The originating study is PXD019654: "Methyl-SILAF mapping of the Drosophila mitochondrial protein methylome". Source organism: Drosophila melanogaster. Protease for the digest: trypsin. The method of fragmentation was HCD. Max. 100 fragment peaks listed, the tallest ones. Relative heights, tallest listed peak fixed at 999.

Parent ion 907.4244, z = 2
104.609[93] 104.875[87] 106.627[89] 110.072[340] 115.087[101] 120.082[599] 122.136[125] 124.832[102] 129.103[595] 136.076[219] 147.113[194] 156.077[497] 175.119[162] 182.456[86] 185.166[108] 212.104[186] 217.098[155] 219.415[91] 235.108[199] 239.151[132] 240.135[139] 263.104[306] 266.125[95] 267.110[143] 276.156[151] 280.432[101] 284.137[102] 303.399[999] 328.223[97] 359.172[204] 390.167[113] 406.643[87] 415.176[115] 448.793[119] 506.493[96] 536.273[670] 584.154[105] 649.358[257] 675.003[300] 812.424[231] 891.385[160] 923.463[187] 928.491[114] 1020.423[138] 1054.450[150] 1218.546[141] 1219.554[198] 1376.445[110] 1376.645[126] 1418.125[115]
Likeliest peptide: KQFGDAIYNFQSMQH (90%)
Modifications: none | Formula: C81H116N22O24S | Calculated monoisotopic mass: 1812.8254 Da | Mass error: +4.9 ppm | Explained intensity: 29% | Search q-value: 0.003 | Measured neutral mass: 1812.834 Da | Cleavage: one end was not made by the enzyme | Residues the ladder does not order: K1-I7, N9-S12
Annotation: 120.082 imm(F), 156.077 y1, 110.072 imm(H), 136.076 imm(Y), 923.463 b8, 891.385 y7, 1054.450 y8, 267.110 y2-NH3, 240.135 b2-NH3, 239.151 b2-H2O, 415.176 y3, 284.137 y2, 266.125 y2-H2O